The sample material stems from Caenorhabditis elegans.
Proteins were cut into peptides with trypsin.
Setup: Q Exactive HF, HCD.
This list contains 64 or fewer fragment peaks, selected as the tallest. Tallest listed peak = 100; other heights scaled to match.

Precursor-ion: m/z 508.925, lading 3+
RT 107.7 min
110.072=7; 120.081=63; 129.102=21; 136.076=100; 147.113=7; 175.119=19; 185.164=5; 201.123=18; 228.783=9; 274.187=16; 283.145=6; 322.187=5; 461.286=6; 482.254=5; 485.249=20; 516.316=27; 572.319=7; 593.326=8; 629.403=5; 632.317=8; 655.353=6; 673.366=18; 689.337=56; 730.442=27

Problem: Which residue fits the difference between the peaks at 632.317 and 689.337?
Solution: The peaks are 57.020 apart, matching glycine (G) with residue mass 57.021.

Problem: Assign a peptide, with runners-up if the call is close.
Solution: KPFAQTYGFYFR (0.99)

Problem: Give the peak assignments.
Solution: 120.081 = F immonium, 136.076 = Y immonium, 175.119 = y1, 322.187 = y2, 485.249 = y3, 572.319 = b5, 632.317 = y4, 655.353 = b6-H2O, 673.366 = b6, 689.337 = y5